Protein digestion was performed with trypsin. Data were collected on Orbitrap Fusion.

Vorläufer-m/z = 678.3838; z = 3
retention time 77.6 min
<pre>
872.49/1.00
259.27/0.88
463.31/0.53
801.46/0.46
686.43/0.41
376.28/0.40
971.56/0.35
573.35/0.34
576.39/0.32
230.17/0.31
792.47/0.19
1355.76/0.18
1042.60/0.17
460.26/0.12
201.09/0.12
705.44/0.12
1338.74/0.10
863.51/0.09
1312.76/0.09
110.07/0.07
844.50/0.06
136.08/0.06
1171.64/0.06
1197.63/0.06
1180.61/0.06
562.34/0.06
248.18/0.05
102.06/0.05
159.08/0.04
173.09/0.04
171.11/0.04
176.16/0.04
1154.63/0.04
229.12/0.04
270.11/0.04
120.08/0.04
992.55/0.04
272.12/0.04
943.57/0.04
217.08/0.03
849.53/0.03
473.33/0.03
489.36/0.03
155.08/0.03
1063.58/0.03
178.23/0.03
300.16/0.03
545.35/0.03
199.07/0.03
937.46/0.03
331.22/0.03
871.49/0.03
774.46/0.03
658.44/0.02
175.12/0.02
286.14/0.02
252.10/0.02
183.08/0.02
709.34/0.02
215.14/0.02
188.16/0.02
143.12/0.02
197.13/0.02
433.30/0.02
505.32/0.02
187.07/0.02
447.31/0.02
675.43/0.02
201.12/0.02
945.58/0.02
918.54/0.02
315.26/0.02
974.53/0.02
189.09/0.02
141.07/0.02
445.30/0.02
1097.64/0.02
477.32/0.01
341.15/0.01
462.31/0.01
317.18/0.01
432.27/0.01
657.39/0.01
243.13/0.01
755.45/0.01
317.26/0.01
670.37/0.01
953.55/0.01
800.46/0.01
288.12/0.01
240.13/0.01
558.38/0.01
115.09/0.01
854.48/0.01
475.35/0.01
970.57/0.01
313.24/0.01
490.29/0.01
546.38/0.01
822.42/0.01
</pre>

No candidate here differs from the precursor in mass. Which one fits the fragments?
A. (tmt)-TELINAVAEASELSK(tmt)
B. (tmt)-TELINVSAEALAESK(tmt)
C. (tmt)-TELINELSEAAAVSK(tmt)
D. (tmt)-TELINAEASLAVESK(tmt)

A. b and y ions matched to peaks: 12 for A, 7 for B, 8 for C and 8 for D.

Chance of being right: 90%
Fragment matches:
mz,ion
376.28,y1 +K(tmt)
463.31,y2 +S
576.39,y3 +L
705.44,y4 +E
792.47,y5 +S
863.51,y6 +A
992.55,y7 +E
1063.58,y8 +A
331.22,b1 +(tmt)-T
460.26,b2 +E
573.35,b3 +L
686.43,b4 +I
445.30,y2-H2O
558.38,y3-H2O
774.46,y5-H2O
974.53,y7-H2O
854.48,b6-NH3
953.55,b7-NH3
432.27,a2
545.35,a3
658.44,a4
270.11,internal EAS-H2O
272.12,internal AEA
288.12,internal EAS
300.16,internal VAE
102.06,imm E
230.17,cleaved tag